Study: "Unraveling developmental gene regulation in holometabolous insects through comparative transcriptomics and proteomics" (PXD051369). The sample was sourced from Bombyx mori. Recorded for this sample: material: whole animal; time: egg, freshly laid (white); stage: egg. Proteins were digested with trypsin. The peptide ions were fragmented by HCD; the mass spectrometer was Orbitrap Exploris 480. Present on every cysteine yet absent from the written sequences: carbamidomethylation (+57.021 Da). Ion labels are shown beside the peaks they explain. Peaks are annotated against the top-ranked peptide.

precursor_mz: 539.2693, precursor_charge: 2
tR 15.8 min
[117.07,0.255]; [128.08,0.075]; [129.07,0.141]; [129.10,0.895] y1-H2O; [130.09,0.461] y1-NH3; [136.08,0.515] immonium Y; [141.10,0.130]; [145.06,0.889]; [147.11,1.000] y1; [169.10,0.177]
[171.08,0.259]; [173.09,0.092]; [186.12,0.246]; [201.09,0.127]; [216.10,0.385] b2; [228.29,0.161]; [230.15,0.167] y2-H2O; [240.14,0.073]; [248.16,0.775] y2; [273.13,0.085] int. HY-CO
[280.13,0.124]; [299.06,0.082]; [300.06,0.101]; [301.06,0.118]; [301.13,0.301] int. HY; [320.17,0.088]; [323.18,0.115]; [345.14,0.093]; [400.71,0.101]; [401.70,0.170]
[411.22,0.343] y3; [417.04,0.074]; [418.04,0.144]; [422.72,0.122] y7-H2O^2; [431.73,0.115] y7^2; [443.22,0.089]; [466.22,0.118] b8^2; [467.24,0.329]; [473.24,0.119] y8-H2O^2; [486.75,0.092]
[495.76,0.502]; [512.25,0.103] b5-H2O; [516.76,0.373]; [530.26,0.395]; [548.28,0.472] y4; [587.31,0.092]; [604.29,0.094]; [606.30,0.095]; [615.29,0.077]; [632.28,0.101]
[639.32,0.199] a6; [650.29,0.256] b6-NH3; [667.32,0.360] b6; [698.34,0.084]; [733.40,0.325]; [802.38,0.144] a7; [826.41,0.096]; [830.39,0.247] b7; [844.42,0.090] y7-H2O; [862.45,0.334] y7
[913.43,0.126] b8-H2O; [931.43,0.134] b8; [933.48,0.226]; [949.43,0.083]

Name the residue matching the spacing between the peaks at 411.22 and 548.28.
With a residue mass of 137.06, histidine (H) matches the gap of 137.06.

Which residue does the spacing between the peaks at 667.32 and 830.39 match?
That is a gap of 163.07, so it matches tyrosine (Y) (residue mass 163.06).

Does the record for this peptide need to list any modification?
No, none.

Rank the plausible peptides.
NTNISHYTK
Confidence: 0.98
Alternatives: none close

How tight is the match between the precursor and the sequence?
The theoretical m/z is 539.2698, which gives an error of -1.0 ppm.

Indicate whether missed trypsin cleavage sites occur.
No site was missed.

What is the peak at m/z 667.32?
The signal at m/z 667.32 is annotated b6: the first 6 residues (NTNISH), charge 1+.

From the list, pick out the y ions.
y1, y2, y3, y4 and y7.